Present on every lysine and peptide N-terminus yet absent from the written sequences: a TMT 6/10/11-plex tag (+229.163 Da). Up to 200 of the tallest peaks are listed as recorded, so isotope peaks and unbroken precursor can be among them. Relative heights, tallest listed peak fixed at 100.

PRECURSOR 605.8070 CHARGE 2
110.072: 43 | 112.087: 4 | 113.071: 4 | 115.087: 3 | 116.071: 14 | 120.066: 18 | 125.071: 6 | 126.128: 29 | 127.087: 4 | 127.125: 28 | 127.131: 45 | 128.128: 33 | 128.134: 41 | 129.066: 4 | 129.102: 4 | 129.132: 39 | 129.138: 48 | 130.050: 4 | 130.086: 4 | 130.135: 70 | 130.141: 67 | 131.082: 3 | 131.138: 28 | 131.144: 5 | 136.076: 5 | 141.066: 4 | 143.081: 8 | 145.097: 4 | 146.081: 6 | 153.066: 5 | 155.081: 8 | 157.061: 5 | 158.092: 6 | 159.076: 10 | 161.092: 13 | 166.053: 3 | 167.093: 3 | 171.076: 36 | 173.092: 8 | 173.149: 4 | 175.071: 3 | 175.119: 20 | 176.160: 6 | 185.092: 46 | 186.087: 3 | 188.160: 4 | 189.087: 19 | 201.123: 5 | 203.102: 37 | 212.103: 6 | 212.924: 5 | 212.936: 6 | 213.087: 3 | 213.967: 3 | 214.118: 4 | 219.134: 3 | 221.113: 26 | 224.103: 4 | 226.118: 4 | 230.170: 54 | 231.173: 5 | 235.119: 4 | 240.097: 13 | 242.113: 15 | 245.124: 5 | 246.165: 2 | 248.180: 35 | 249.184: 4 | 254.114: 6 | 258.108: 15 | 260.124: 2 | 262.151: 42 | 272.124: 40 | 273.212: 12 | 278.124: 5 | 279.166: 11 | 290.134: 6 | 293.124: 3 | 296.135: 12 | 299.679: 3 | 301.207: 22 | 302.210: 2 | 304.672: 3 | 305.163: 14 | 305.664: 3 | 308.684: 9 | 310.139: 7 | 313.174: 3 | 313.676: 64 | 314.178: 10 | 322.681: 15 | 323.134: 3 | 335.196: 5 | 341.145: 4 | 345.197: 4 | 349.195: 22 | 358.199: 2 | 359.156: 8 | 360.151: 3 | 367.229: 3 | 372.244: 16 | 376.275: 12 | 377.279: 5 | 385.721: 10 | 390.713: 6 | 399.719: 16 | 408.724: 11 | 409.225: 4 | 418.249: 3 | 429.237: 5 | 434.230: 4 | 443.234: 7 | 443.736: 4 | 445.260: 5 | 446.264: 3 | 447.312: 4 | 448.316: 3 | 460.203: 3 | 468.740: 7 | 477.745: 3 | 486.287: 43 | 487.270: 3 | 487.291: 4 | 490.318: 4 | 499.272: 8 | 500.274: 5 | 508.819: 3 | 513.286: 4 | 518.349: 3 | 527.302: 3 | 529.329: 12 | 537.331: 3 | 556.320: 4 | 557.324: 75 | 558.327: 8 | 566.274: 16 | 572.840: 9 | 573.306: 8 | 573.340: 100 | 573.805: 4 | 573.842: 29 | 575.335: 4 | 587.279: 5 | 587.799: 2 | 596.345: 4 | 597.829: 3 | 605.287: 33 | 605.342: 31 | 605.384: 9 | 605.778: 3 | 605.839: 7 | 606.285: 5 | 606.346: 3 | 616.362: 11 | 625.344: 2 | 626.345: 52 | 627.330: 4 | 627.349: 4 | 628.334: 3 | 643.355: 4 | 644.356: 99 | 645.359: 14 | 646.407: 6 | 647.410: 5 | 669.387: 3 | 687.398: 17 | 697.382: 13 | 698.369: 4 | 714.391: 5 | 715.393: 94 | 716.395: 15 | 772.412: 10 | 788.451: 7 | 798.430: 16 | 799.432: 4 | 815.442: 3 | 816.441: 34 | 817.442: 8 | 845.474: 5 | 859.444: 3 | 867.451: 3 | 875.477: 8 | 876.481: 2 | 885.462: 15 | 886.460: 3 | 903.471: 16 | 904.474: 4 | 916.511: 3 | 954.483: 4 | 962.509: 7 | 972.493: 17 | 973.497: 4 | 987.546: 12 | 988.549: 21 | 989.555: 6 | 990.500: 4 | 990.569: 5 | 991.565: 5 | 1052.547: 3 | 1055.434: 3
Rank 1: AANASATSSTT
Conf.: 0.99
Lower-ranked matches: none
Modified residues: only the fixed ones
Chemical formula: C45[13C]4H84N13[15N]O21
Calculated monoisotopic mass: 1209.6040 Da
Precursor mass error: -3.8 ppm
Bonds covered: 10 of 10
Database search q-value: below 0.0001
Protein: E3 ubiquitin-protein ligase RNF123 (RNF123, F6TXP6)
Residues: 1328-1338
Species: Equus caballus
Measured neutral mass: 1209.599 Da
Identified fragments: {"120.07": "y1", "221.11": "y2", "301.21": "b1", "372.24": "b2", "486.29": "b3", "557.32": "b4", "644.36": "b5", "715.39": "b6", "816.44": "b7", "903.47": "b8", "990.50": "b9", "203.10": "y2-H2O", "290.13": "y3-H2O", "626.35": "b5-H2O", "627.33": "b5-NH3", "697.38": "b6-H2O", "698.37": "b6-NH3", "798.43": "b7-H2O", "885.46": "b8-H2O", "972.49": "b9-H2O", "273.21": "a1", "529.33": "a4", "616.36": "a5", "687.40": "a6", "788.45": "a7", "875.48": "a8", "962.51": "a9", "242.11": "internal SAT-H2O", "260.12": "internal SAT", "230.17": "intact tag", "126.13": "tag reporter", "127.13": "tag reporter", "127.13": "tag reporter", "128.13": "tag reporter", "128.13": "tag reporter", "129.13": "tag reporter", "129.14": "tag reporter", "130.14": "tag reporter", "130.14": "tag reporter", "131.14": "tag reporter", "131.14": "tag reporter", "231.17": "intact tag isotope", "302.21": "b1 isotope", "487.29": "b3 isotope", "558.33": "b4 isotope", "627.35": "b5-H2O isotope", "628.33": "b5-NH3 isotope", "645.36": "b5 isotope", "716.40": "b6 isotope", "799.43": "b7-H2O isotope", "817.44": "b7 isotope", "876.48": "a8 isotope", "886.46": "b8-H2O isotope", "904.47": "b8 isotope", "973.50": "b9-H2O isotope"}

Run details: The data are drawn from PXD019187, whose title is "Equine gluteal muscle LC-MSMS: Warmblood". The sample was sourced from Equus caballus. Sample conditions: strain: Warmblood; material: gluteus medius muscle; mixed groups: myofibrillar myopathy and control horses in one TMT10 set; extract: RIPA buffer protein extract, tryptic peptides. Proteins were digested with trypsin. Analysis was carried out on Q Exactive HF.